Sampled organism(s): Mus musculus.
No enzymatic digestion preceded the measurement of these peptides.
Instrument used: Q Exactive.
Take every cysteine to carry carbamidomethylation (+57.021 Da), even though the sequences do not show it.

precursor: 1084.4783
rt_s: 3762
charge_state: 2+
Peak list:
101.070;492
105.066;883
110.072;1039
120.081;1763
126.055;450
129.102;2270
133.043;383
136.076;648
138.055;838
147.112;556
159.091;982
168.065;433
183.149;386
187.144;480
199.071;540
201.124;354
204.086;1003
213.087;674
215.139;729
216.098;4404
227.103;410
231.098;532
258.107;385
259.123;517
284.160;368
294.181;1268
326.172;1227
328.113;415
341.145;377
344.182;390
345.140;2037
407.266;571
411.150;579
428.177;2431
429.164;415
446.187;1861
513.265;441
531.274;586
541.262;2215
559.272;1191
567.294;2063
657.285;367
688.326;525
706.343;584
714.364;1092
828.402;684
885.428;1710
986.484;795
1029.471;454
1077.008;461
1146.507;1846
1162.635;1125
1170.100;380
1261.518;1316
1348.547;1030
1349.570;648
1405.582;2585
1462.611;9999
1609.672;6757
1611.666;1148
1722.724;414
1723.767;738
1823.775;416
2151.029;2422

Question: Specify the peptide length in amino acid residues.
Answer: Residue count: 19.

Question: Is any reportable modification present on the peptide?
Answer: No, none.

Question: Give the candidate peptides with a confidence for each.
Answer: SQETLFGGSDCTGNFCLFK
Assignment confidence: very strong

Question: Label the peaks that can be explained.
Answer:
1462.611: y13
1609.672: y14
216.098: b2
1405.582: y12
428.177: b4-H2O
129.102: y1-H2O
541.262: b5-H2O
567.294: y4
345.140: b3
446.187: b4
1146.507: y9
120.081: immonium F
885.428: y7
1261.518: y10
294.181: y2
326.172: internal-ETL-H2O
559.272: b5
714.364: y5
1348.547: y11
986.484: y8
215.139: internal-TL
828.402: y6
213.087: internal-ET-H2O
531.274: a5
706.343: b6
407.266: y3
147.112: y1
199.071: b2-NH3
231.098: internal-ET
688.326: b6-H2O
101.070: immonium Q
187.144: internal-TL-CO
429.164: b4-NH3
328.113: b3-NH3
344.182: internal-ETL
258.107: internal-QE
133.043: immonium C(cam)

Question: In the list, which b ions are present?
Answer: b2, b3, b4, b5 and b6.

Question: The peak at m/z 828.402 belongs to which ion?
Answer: m/z 828.402 corresponds to y6, i.e. the last 6 residues (NFCLFK), charge 1+.